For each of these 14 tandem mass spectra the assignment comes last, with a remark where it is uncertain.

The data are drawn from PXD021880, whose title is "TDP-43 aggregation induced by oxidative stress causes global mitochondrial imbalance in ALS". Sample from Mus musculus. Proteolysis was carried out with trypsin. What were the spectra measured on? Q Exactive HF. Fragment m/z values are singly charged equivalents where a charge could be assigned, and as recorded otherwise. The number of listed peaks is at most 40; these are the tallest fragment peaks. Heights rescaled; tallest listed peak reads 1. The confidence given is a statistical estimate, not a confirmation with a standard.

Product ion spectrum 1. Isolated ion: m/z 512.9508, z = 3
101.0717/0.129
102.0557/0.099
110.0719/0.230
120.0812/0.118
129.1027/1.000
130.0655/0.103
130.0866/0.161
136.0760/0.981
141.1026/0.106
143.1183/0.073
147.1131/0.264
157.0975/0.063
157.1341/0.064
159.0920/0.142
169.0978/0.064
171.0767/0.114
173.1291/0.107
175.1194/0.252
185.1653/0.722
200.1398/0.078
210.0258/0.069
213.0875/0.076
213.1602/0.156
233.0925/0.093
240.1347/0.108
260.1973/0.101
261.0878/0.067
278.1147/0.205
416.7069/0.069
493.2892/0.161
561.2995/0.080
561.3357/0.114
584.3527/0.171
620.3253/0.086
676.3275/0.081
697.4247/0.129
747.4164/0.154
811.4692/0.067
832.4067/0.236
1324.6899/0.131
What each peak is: 147.1131 -> y1+ | 620.3253 -> y6+ | 832.4067 -> y8+ | 416.7069 -> y8++ | 1324.6899 -> y12+ | 213.1602 -> b2+ | 129.1027 -> y1-H2O+ | 130.0866 -> y1-NH3+ | 185.1653 -> a2+ | 493.2892 -> int(KQVH) | 101.0717 -> imm Q | 110.0719 -> imm H
Best match: VLKQVHPDTGIS[+27.9949]SK
Posterior probability: 0.15
Other contenders: VLKQVHPDTGISS[+27.9949]K (0.15); VLKQVHPDT[+27.9949]GISSK (0.05); something unlisted (0.65)
Precursor neutral mass: 1535.831 Da

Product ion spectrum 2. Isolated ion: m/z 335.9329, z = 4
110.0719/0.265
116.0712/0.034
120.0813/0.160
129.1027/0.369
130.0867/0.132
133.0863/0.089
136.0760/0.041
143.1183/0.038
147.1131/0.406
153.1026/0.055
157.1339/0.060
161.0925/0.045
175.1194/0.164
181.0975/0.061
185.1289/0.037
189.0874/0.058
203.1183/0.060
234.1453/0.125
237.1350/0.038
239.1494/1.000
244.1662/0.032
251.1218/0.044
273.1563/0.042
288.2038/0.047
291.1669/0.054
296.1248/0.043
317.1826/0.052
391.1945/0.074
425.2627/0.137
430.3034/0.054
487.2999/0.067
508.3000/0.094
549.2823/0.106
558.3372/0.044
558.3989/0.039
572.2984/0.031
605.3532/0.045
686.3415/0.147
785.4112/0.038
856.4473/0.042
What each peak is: 175.1194 -> y1+ | 549.2823 -> y4+ | 686.3415 -> y5+ | 785.4112 -> y6+ | 856.4473 -> y7+ | 110.0719 -> imm H
Best match: NEKIAVHC[+71.0371]TVR
Posterior probability: 0.70
Other contenders: something unlisted (0.30)
Precursor neutral mass: 1339.702 Da

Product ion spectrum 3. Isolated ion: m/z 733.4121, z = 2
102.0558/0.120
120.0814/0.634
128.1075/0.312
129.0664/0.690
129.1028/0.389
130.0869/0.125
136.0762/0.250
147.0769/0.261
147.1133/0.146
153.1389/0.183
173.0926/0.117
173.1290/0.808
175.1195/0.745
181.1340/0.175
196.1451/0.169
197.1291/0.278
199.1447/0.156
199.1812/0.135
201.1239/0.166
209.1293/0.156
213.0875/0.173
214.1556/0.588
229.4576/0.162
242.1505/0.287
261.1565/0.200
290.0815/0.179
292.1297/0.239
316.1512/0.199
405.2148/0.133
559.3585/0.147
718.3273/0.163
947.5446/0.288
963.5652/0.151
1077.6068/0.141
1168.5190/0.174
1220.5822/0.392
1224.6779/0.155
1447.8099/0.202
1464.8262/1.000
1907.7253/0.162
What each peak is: 147.1133 -> y1+ | 261.1565 -> y2+ | 559.3585 -> y4+ | 963.5652 -> y8+ | 1077.6068 -> y9+ | 1224.6779 -> y10+ | 242.1505 -> b2+ | 129.1028 -> y1-H2O+ | 130.0869 -> y1-NH3+ | 214.1556 -> a2+ | 405.2148 -> int(GTFV) | 120.0814 -> imm F
Best match: QIFNGTFVK[+57.0215]LNK
Posterior probability: 0.75
Other contenders: something unlisted (0.25)
Precursor neutral mass: 1464.810 Da

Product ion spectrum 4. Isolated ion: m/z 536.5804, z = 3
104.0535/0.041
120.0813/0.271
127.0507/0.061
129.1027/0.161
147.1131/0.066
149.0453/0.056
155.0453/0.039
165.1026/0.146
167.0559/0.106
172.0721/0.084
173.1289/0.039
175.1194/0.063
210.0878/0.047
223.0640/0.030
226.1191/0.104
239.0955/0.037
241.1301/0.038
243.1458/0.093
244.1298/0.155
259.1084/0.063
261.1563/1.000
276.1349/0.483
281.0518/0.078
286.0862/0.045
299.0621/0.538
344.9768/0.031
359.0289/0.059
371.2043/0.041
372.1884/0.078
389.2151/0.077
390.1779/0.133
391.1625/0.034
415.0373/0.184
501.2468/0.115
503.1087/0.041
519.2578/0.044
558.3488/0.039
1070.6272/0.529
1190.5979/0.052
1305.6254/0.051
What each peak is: none made
Best match: no confident match
Precursor neutral mass: 1606.719 Da

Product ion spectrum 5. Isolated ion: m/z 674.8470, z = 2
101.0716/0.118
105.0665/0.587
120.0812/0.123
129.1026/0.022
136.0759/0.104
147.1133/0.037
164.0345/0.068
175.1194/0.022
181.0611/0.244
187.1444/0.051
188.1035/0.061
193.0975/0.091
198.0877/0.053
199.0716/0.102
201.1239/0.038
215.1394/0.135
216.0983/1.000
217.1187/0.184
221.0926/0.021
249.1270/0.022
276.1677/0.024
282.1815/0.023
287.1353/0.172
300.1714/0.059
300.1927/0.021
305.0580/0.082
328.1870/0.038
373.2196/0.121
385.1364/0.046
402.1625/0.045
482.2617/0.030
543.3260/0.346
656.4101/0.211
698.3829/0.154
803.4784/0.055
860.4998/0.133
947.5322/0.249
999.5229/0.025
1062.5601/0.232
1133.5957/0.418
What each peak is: 217.1187 -> y2+ | 373.2196 -> y3+ | 543.3260 -> y5+ | 656.4101 -> y6+ | 803.4784 -> y7+ | 860.4998 -> y8+ | 947.5322 -> y9+ | 1062.5601 -> y10+ | 1133.5957 -> y11+ | 216.0983 -> b2+ | 287.1353 -> b3+ | 402.1625 -> b4+ | 198.0877 -> b2-H2O+ | 199.0716 -> b2-NH3+ | 385.1364 -> b4-NH3+ | 188.1035 -> a2+ | 101.0716 -> imm Q | 120.0812 -> imm F
Best match: SQADSGFLGLRPT
Posterior probability: 0.99
Calculated monoisotopic mass: 1347.6783 Da
Bond coverage: 9 of 12
Precursor neutral mass: 1347.679 Da

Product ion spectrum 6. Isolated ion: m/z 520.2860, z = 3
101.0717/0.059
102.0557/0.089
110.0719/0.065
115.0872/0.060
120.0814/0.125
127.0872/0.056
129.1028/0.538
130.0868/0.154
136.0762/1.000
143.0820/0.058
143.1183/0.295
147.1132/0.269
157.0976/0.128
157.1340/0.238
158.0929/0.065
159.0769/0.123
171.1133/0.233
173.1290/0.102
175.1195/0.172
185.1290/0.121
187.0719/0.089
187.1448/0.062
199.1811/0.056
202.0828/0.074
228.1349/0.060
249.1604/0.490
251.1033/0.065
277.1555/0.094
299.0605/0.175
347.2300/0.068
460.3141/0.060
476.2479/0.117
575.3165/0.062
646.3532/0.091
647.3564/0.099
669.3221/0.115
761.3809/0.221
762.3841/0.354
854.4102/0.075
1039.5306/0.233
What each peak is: 147.1132 -> y1+ | 347.2300 -> y3+ | 460.3141 -> y4+ | 157.0976 -> b2+ | 130.0868 -> y1-NH3+ | 129.1028 -> a2+ | 101.0717 -> imm Q | 102.0557 -> imm E
Best match: VGENADSQIK[+57.0215]LSIK
Posterior probability: 0.15
Other contenders: VGENAD[+57.0215]SQIKLSIK (0.10); VGE[+57.0215]NADSQIKLSIK (0.10); something unlisted (0.65)
Precursor neutral mass: 1557.836 Da

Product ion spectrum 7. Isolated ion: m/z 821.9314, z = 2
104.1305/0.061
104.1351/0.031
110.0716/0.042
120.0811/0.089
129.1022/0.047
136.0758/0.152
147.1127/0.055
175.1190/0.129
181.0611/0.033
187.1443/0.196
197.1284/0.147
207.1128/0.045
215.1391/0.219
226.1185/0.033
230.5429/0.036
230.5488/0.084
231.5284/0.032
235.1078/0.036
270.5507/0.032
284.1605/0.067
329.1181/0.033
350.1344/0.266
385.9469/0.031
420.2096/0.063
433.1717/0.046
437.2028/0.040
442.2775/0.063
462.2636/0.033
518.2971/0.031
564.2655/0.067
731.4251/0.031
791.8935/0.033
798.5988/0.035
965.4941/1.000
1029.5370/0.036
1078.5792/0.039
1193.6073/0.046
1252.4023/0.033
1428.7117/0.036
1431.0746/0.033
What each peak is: 147.1127 -> y1+ | 420.2096 -> y4+ | 965.4941 -> y9+ | 1078.5792 -> y10+ | 1193.6073 -> y11+ | 215.1391 -> b2+ | 564.2655 -> b5+ | 129.1022 -> y1-H2O+ | 197.1284 -> b2-H2O+ | 284.1605 -> b3-H2O+ | 187.1443 -> a2+ | 207.1128 -> int(SF-CO) | 235.1078 -> int(SF) | 350.1344 -> int(SFD) | 120.0811 -> imm F | 136.0758 -> imm Y
Best match: LTSFDIPATYLTGDK at M+1
Posterior probability: 0.90
Calculated monoisotopic mass: 1640.8298 Da
Bond coverage: 6 of 14
Precursor neutral mass: 1641.848 Da (M+1 peak)

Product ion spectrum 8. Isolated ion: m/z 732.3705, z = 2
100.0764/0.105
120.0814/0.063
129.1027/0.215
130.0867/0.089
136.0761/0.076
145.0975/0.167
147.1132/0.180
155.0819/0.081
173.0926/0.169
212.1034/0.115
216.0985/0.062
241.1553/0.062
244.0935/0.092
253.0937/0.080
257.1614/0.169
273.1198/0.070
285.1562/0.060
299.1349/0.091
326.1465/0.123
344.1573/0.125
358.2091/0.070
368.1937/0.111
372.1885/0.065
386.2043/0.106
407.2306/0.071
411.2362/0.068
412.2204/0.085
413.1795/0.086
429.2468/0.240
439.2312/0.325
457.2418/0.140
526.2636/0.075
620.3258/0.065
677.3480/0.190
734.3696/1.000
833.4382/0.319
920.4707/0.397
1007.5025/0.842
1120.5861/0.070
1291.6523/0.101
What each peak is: 147.1132 -> y1+ | 620.3258 -> y6+ | 677.3480 -> y7+ | 734.3696 -> y8+ | 833.4382 -> y9+ | 920.4707 -> y10+ | 1007.5025 -> y11+ | 1120.5861 -> y12+ | 1291.6523 -> y15+ | 173.0926 -> b2+ | 344.1573 -> b5+ | 457.2418 -> b6+ | 129.1027 -> y1-H2O+ | 130.0867 -> y1-NH3+ | 155.0819 -> b2-H2O+ | 212.1034 -> b3-H2O+ | 326.1465 -> b5-H2O+ | 439.2312 -> b6-H2O+ | 526.2636 -> b7-H2O+ | 145.0975 -> a2+ | 429.2468 -> a6+ | 216.0985 -> int(TGG) | 273.1198 -> int(TGGG) | 285.1562 -> int(GGGL)
Best match: ATGGGLSSVGGGS[+27.9949]STIK
Posterior probability: 0.35
Other contenders: ATGGGLSSVGGGSS[+27.9949]TIK (0.35); ATGGGLSSVGGGSST[+27.9949]IK (0.15)
Precursor neutral mass: 1462.726 Da

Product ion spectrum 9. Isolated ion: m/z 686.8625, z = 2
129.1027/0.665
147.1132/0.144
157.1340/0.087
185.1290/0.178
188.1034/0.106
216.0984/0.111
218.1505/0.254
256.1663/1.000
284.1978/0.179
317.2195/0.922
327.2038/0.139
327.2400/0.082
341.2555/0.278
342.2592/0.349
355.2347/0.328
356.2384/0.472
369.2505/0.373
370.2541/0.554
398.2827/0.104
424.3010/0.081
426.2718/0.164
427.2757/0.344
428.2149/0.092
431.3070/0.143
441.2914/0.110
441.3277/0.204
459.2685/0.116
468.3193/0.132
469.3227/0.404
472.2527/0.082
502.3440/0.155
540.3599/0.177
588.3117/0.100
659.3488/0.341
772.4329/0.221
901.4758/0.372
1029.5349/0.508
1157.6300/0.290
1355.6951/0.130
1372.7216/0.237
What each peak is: 588.3117 -> y4+ | 659.3488 -> y5+ | 772.4329 -> y6+ | 901.4758 -> y7+ | 1029.5349 -> y8+ | 1157.6300 -> y9+ | 216.0984 -> b2+ | 472.2527 -> b4+ | 188.1034 -> a2+ | 1372.7216 -> precursor+
Best match: NTKQEIAE[+57.0215]INR
Posterior probability: 0.25
Other contenders: something unlisted (0.75)
Precursor neutral mass: 1371.710 Da

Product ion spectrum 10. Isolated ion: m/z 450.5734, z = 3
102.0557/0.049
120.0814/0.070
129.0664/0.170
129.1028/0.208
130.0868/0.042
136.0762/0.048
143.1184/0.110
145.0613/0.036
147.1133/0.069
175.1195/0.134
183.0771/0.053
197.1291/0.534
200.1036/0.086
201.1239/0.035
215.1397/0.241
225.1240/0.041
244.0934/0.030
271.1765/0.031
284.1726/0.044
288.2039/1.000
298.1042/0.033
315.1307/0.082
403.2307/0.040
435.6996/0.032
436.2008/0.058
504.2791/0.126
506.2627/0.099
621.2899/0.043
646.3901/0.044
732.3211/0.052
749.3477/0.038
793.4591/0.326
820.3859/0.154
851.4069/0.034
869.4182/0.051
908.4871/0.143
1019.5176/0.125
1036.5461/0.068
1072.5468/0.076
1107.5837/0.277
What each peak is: none made
Best match: no reliable match
Precursor neutral mass: 1348.698 Da

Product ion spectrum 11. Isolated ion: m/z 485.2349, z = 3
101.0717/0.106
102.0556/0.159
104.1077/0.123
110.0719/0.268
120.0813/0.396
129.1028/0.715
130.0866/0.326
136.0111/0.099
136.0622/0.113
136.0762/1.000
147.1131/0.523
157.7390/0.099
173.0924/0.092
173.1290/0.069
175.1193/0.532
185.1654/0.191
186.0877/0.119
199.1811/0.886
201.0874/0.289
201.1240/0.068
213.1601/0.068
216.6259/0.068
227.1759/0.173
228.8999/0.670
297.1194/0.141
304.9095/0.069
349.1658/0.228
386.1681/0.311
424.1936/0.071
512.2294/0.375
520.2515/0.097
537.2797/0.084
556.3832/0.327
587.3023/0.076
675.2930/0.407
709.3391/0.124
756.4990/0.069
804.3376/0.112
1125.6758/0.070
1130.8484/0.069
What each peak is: 175.1193 -> y1+ | 349.1658 -> y2+ | 512.2294 -> y3+ | 675.2930 -> y4+ | 804.3376 -> y5+ | 424.1936 -> b4+ | 537.2797 -> b5+ | 520.2515 -> b5-NH3+ | 101.0717 -> a1+ | 102.0556 -> imm E | 110.0719 -> imm H | 136.0762 -> imm Y
Best match: QTHGILEYYC[+71.0371]R
Posterior probability: 0.75
Other contenders: something unlisted (0.25)
Precursor neutral mass: 1452.683 Da

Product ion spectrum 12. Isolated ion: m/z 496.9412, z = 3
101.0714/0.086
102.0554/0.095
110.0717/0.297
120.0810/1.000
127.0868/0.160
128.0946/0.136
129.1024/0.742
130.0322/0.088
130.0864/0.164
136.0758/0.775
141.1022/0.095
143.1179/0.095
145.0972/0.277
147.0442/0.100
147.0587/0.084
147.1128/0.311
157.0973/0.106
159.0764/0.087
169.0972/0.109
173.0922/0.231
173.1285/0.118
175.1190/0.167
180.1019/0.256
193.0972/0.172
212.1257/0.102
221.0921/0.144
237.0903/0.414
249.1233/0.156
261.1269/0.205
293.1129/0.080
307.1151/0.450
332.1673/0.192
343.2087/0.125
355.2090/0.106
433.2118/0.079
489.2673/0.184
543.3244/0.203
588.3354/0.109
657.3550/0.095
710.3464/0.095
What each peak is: 147.1128 -> y1+ | 489.2673 -> y5+ | 588.3354 -> y6+ | 173.0922 -> b2+ | 657.3550 -> b7+ | 129.1024 -> y1-H2O+ | 130.0864 -> y1-NH3+ | 145.0972 -> a2+ | 102.0554 -> imm E
Best match: TAAGKEVMIVGVGEK
Posterior probability: 0.90
Calculated monoisotopic mass: 1487.8018 Da
Bond coverage: 5 of 14
Precursor neutral mass: 1487.802 Da

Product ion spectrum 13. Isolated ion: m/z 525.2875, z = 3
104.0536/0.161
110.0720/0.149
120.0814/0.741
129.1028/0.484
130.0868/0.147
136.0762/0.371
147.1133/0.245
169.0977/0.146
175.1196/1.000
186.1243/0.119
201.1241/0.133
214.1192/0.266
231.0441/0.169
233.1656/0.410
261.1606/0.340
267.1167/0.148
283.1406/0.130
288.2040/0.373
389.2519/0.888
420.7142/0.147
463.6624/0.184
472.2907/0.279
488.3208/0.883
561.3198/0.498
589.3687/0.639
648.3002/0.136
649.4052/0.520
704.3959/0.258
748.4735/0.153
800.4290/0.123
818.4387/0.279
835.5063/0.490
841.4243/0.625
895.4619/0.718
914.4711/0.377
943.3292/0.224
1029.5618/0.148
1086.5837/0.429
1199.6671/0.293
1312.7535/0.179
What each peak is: 175.1196 -> y1+ | 561.3198 -> y5+ | 800.4290 -> b6+ | 914.4711 -> b7+ | 104.0536 -> imm M
Best match: K[+57.0215]REELSNVLAAMR
Posterior probability: 0.20
Other contenders: KRE[+57.0215]ELSNVLAAMR (0.10); KREE[+57.0215]LSNVLAAMR (0.10); something unlisted (0.60)
Precursor neutral mass: 1572.841 Da

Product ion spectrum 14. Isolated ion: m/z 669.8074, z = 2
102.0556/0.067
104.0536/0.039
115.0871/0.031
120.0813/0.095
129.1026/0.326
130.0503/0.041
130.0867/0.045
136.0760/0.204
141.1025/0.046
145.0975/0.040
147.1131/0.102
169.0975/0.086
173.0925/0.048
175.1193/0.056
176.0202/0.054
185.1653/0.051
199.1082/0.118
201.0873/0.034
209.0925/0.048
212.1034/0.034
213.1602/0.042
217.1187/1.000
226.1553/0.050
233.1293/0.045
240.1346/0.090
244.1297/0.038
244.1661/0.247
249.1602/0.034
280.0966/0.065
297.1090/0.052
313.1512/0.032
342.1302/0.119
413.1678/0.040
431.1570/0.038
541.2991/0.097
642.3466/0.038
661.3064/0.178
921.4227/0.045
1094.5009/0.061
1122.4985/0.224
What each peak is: 217.1187 -> y2+ | 661.3064 -> b6+ | 921.4227 -> b8+ | 1122.4985 -> b10+ | 102.0556 -> y1-H2O+ | 199.1082 -> y2-H2O+ | 313.1512 -> y3-H2O+ | 1094.5009 -> a10+ | 212.1034 -> int(NP) | 120.0813 -> imm F | 136.0760 -> imm Y
Best match: GGNRFEPYSNPT
Posterior probability: 0.75
Other contenders: something unlisted (0.25)
Precursor neutral mass: 1337.600 Da